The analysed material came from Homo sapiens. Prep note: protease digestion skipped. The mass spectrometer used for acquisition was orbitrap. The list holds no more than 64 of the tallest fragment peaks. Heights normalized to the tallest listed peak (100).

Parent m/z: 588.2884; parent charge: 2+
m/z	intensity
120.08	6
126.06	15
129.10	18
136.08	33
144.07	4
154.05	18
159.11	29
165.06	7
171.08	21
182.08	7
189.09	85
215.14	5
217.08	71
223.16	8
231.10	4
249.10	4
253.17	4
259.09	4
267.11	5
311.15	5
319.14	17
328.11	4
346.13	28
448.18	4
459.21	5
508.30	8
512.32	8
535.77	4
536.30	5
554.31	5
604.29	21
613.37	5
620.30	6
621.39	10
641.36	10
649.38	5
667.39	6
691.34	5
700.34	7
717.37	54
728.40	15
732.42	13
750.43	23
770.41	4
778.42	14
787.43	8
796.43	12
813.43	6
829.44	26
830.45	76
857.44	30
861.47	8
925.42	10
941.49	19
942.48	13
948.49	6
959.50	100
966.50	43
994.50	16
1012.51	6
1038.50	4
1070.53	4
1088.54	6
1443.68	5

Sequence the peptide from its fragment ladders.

Precursor record: m/z 588.2884 | charge 2+ | neutral mass 1174.562 Da.

y fragments, read from the C-terminus, starting with one water and one proton (19.018):
y1 182.08: +163.06 = Y
y2 319.14: +137.06 = H
y3 448.18: +129.04 = E
y4 604.29: +156.11 = R
y5 717.37: +113.08 = L/I
y6 830.45: +113.08 = L/I
y7 959.50: +129.05 = E
y8 1088.54: +129.04 = E
Taking the last y ion from MH+ leaves 87.03 = S

b ions in order from the N-terminus, measured from a proton (1.007):
b2 217.08: +216.07 = a gap consistent with D + T, or E + S
b3 346.13: +129.05 = E
b4 459.21: +113.08 = L/I
b6 728.40: +269.19 = a gap consistent with L/I + R
b7 857.44: +129.04 = E
b8 994.50: +137.06 = H
How far from the last b ion to MH+ minus water? 163.06 = Y

matched_peptide = SEELLREHY; calculated_mass = 1174.562 Da. The masses do not tell L from I, so that choice is not read from the ladders.

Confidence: 99%
Identified fragments:
mz,ion
136.08,immonium Y
182.08,y1
189.09,a2
217.08,b2
231.10,int(EE-CO)
249.10,int(EH-H2O)
259.09,int(EE)
267.11,int(EH)
319.14,y2
328.11,b3-H2O
346.13,b3
448.18,y3
459.21,b4
512.32,int(ELLR)
535.77,y8-H2O 2+
536.30,int(LREH)
604.29,y4
700.34,y5-NH3
717.37,y5
728.40,b6
813.43,y6-NH3
829.44,a7
830.45,y6
857.44,b7
941.49,y7-H2O
942.48,y7-NH3
959.50,y7
966.50,a8
994.50,b8
1070.53,y8-H2O
1088.54,y8